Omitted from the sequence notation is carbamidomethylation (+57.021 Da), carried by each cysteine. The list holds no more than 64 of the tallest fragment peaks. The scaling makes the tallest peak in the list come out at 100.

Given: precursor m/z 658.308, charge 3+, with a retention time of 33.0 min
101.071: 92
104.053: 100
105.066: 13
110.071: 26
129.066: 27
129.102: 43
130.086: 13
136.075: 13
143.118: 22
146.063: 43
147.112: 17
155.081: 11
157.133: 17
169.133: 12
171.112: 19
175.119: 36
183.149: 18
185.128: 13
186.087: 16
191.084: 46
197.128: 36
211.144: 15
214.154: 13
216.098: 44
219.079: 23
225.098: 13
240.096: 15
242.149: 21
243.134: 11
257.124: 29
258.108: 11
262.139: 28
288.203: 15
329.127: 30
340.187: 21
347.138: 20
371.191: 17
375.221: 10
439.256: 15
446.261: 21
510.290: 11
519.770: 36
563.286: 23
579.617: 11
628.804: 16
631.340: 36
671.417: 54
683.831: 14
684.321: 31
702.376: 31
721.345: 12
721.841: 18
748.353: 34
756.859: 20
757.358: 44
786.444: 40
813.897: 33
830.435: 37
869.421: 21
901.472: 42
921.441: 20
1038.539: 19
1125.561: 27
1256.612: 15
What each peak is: 101.07 immonium Q, 104.05 immonium M, 110.07 immonium H, 175.12 y1, 191.08 a2, 214.15 internal-QL-CO, 216.10 internal-SQ, 219.08 b2, 225.10 internal-SH, 240.10 internal-EQ-H2O, 242.15 internal-QL, 243.13 internal-LE, 258.11 internal-EQ, 288.20 y2, 329.13 b3-H2O, 347.14 b3, 371.19 internal-QLE, 519.77 y9^2, 563.29 y10^2, 628.80 y11^2, 671.42 y6, 683.83 y12-H2O^2, 684.32 y12-NH3^2, 748.35 y13-H2O^2, 757.36 y13^2, 786.44 y7, 813.90 y14^2, 869.42 y15-NH3^2, 901.47 y8, 921.44 y16^2, 1038.54 y9, 1125.56 y10, 1256.61 y11
Sequences that fit:
* MSQLEQMSHDN[+0.9840]GNLVLR (confidence 99%)
PTMs: deamidation on N11; Formula: C80H133N25O29S2; Intensity explained: 61%; Cleavages seen: 12 of 16; Neutral mass: 1971.902 Da; Order taken from the database: E5-Q6, G12-V15

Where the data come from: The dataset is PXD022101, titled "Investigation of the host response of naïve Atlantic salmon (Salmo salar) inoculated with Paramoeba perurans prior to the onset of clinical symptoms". Sampled organism(s): Salmo salar. Recorded for this sample: material: blood serum. Proteolysis was carried out with trypsin. Fragment spectra were generated by HCD and measured on Q Exactive.